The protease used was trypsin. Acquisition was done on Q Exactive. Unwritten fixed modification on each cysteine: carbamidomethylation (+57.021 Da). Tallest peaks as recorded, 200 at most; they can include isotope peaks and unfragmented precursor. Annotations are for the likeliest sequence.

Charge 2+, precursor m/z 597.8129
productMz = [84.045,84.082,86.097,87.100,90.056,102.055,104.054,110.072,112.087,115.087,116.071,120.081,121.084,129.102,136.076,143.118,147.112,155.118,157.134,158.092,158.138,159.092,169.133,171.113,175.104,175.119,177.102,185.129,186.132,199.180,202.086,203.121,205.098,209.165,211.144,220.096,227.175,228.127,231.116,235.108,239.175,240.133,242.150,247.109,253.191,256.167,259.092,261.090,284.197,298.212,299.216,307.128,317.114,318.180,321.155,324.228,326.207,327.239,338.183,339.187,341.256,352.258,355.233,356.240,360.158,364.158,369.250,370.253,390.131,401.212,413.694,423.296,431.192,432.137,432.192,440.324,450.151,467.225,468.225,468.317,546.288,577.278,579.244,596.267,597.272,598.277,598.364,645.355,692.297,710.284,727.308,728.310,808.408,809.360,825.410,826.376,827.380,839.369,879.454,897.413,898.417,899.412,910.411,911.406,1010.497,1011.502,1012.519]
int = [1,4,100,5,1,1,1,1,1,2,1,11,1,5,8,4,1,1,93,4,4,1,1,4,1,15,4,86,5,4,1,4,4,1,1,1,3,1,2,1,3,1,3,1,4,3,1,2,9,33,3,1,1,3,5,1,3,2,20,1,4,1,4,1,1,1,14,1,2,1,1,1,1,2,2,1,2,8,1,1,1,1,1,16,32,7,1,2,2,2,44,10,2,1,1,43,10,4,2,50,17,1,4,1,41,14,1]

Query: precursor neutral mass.
1193.611 Da, where the mass equals 2 times (m/z − 1.00728).

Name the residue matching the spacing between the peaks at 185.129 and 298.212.
gap=113.083; residue=leucine or isoleucine (L/I); residue mass=113.084

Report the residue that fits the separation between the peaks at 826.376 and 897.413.
Observed difference: 71.037. Matching residue: alanine (A). Residue mass: 71.037.

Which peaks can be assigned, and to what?
m/z 84.05: imm. E-H2O
m/z 86.10: imm. L/I
m/z 87.10: imm. L/I isotope
m/z 102.06: imm. E
m/z 104.05: imm. M
m/z 112.09: imm. R-NH3
m/z 136.08: imm. Y
m/z 143.12: int AV-CO
m/z 157.13: a2
m/z 158.09: y1-NH3
m/z 158.14: a2 isotope
m/z 171.11: int AV
m/z 175.12: y1
m/z 185.13: b2
m/z 186.13: b2 isotope
m/z 199.18: int IL-CO
m/z 203.12: int VM-CO
m/z 227.18: int IL
m/z 231.12: int VM
m/z 259.09: int EE
m/z 261.09: int ME
m/z 284.20: int LAV
m/z 298.21: b3
m/z 299.22: b3 isotope
m/z 321.16: y2-NH3
m/z 338.18: y2
m/z 339.19: y2 isotope
m/z 341.26: a4
m/z 360.16: int VME
m/z 364.16: y5++
m/z 369.25: b4
m/z 370.25: b4 isotope
m/z 390.13: int MEE
m/z 413.69: y6++
m/z 440.32: a5
m/z 467.23: y3
m/z 468.23: y3 isotope
m/z 468.32: b5
m/z 579.24: y4-NH3
m/z 710.28: y5-NH3
m/z 727.31: y5
m/z 728.31: y5 isotope
m/z 826.38: y6
m/z 827.38: y6 isotope
m/z 897.41: y7
m/z 898.42: y7 isotope
m/z 899.41: y7 2nd isotope
m/z 1010.50: y8
m/z 1011.50: y8 isotope

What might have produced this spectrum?
AILAVMEEYR, 99%

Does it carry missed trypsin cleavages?
It has none.